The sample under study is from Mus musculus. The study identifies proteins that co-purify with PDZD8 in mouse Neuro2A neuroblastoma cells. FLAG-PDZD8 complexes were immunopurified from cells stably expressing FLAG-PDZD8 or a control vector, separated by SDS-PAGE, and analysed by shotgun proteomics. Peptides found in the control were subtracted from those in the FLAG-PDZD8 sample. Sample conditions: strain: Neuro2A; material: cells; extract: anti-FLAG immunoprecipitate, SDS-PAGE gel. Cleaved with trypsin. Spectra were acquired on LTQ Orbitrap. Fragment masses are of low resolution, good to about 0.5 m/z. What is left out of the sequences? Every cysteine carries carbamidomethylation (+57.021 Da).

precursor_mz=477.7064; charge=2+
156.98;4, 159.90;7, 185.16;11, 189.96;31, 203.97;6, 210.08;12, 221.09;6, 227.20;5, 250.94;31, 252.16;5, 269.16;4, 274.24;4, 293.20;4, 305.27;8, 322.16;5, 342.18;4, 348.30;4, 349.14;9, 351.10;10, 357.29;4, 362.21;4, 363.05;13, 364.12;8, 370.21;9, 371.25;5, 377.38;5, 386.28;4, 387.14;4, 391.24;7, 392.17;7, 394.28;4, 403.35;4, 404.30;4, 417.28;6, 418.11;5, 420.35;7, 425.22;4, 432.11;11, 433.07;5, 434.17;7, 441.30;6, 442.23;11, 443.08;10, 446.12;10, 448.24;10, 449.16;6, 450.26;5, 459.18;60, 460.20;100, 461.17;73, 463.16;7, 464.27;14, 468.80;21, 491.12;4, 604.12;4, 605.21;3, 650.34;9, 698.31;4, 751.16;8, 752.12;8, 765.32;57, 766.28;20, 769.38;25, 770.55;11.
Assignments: 189.96 b1; 351.10 y3; 463.16 a3; 464.27 y4; 468.80 p-H2O^2; 491.12 b3; 604.12 b4; 650.34 y5; 751.16 b5; 765.32 y6; 766.28 y6 iso1
Peptide call: (ac)-M(ox)DWLM(ox)GK (0.98)
Modified residues: acetylation on the N-terminus, oxidation on M1 and oxidation on M5 | Molecular formula: C41H63N9O13S2 | Calculated monoisotopic mass: 953.3987 Da | Precursor mass error: -0.4 ppm | Bond coverage: 5 of 6 | From protein: MOB kinase activator 2 (Mob2, Q8VI63) | Location: 1-7 | Protein's organism: Mus musculus | Order not shown by the fragments: G6-K7